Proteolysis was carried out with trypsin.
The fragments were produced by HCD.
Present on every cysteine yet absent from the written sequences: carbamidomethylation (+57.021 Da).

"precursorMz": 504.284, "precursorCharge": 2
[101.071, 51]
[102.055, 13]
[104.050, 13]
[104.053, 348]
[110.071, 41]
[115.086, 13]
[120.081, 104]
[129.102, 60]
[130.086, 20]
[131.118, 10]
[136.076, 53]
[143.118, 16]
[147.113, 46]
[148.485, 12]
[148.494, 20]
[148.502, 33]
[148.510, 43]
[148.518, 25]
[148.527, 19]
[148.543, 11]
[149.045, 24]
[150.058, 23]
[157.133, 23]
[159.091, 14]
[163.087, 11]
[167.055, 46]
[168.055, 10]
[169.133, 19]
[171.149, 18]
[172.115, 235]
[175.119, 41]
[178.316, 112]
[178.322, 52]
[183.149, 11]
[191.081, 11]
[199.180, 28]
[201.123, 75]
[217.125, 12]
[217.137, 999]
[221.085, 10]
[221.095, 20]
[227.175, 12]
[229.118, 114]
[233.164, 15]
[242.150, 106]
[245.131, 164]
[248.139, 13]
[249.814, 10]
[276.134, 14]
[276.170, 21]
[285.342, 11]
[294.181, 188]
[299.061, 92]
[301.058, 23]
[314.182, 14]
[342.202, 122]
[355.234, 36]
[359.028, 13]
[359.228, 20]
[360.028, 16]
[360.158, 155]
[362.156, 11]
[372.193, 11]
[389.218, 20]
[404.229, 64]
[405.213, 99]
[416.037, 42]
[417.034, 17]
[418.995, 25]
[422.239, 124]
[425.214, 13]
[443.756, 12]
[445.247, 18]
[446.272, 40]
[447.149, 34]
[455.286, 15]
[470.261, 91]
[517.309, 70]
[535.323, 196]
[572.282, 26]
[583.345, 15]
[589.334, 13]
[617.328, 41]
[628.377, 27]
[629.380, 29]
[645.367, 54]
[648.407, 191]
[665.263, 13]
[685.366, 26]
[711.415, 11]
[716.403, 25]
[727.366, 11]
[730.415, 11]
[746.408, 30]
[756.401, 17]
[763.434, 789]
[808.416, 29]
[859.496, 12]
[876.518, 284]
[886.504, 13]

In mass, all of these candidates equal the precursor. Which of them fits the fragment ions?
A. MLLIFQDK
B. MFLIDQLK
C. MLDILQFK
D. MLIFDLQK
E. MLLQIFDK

Option C, MLDILQFK. b and y ions with a match: 4 for A, 2 for B, 9 for C, 4 for D and 4 for E.

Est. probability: 99%
Assigned peaks: 101.07 is imm(Q); 104.05 is imm(M); 120.08 is imm(F); 129.10 is y1-18; 130.09 is y1-17; 147.11 is y1; 199.18 is int IL-28; 201.12 is int LD-28; 217.14 is a2; 227.18 is int IL; 229.12 is int LD; 242.15 is int LQ; 245.13 is b2; 248.14 is int QF-28; 276.13 is int QF; 276.17 is y2-18; 294.18 is y2; 342.20 is int LDI; 355.23 is int ILQ; 360.16 is b3; 389.22 is int LQF; 404.23 is y3-18; 405.21 is y3-17; 422.24 is y3; 455.29 is int LDIL; 470.26 is int DILQ; 517.31 is y4-18; 535.32 is y4; 648.41 is y5; 746.41 is y6-17; 763.43 is y6; 859.50 is y7-17; 876.52 is y7